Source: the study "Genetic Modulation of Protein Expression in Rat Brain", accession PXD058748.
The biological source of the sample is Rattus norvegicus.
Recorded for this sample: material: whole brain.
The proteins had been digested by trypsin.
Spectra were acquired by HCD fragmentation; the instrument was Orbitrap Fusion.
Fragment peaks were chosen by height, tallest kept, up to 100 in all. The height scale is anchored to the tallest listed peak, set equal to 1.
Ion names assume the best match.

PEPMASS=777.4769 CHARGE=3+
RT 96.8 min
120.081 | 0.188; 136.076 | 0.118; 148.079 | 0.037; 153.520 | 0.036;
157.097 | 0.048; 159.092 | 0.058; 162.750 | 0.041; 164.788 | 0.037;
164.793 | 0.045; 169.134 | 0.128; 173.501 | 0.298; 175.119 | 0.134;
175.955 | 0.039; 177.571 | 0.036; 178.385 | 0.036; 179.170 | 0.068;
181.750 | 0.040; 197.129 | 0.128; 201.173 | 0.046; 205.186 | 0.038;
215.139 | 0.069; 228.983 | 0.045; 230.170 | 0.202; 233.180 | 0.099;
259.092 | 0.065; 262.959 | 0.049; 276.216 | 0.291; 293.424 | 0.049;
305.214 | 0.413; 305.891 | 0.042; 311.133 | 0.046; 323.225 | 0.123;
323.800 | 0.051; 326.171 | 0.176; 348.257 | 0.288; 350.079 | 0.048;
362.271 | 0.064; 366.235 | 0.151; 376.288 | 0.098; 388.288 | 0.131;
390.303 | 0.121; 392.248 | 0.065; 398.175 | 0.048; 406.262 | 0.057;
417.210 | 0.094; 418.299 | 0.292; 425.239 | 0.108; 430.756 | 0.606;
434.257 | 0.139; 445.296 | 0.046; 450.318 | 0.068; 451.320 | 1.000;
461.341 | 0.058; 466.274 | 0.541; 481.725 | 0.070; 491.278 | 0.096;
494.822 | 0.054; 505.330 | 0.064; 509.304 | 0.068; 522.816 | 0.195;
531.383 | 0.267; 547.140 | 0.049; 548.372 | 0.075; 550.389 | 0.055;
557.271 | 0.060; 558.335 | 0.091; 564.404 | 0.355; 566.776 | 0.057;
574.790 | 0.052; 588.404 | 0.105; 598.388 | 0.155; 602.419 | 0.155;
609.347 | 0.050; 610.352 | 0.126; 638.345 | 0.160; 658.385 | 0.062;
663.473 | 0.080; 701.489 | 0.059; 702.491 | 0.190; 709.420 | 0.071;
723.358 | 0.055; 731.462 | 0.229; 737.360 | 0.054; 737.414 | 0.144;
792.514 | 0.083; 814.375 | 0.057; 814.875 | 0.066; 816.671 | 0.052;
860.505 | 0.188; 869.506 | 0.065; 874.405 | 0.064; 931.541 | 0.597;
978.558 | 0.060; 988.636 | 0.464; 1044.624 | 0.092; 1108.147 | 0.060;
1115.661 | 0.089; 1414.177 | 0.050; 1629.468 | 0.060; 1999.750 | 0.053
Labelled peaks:
451.320	y1
564.404	y2
663.473	y3
792.514	y4
988.636	y6
494.822	y6++
418.299	b1
531.383	b2
602.419	b3
731.462	b4
860.505	b5
931.541	b6
1044.624	b7
1115.661	b8
390.303	a1
326.171	int. PVE
425.239	int. VPVE
305.214	intact tag
Best hit: (tmtpro)-IIAEEAIAAGVPVEVLK(tmtpro)
Match probability: 99%
Mods: a TMTpro tag on the N-terminus and a TMTpro tag on K17 | Formula: C95[13C]14H186N20[15N]4O30 | Theoretical neutral mass: 2329.4118 Da | Precursor error: -1.2 ppm | Intensity explained: 37% | Bond coverage: 13 of 16 | From protein: Guanylate cyclase soluble subunit alpha-1 (Gucy1a1, P19686) | Location: 116-132 | Protein's organism: Rattus norvegicus